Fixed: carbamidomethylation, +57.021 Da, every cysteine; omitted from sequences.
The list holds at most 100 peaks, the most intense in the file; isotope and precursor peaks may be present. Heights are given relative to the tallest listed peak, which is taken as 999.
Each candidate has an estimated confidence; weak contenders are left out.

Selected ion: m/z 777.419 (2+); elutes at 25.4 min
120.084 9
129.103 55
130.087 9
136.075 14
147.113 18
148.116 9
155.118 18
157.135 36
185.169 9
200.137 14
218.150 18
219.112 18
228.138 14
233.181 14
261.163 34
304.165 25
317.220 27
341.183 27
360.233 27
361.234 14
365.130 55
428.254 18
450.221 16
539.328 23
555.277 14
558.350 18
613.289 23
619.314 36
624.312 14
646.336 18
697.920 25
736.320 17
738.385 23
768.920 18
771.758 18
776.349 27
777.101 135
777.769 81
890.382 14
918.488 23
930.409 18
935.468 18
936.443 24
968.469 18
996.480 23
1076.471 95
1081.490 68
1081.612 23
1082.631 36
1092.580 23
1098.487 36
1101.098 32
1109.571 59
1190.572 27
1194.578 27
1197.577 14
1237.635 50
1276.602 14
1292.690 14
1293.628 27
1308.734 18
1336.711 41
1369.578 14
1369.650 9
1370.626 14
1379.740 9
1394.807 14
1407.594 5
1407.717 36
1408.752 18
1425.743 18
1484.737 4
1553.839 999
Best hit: TSFDREFLLQVAK (almost certain, 99%)
Molecular formula: C71H112N18O21 | Calculated mass: 1552.8249 Da | Share of listed intensity explained: 51% | Measured neutral mass: 1552.823 Da
Peak assignments: prec 1553.839, b9 1109.571, y1-H2O 129.103, b10 1237.635, b11 1336.711, b10++ 619.314, b12 1407.717, y3 317.220, b8 996.480, y1 147.113, y2 218.150, y4-NH3 428.254, y5 558.350, prec-NH3++ 768.920, b6 736.320, b9++ 555.277, y1-NH3 130.087, a12 1379.740

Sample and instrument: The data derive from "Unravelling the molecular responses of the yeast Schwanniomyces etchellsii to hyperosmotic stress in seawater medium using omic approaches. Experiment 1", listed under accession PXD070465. Schwanniomyces etchellsii was grown in freshwater-based (YPD) or seawater-based (SW-YPD) medium and sampled at different growth stages. Proteomes were compared to find molecular features behind its halotolerance. Recorded for this sample: organism: Schwanniomyces etchellsii; strain: CECT 11406; material: yeast cells. The enzyme used for digestion was trypsin. The instrument used was TripleTOF 6600+.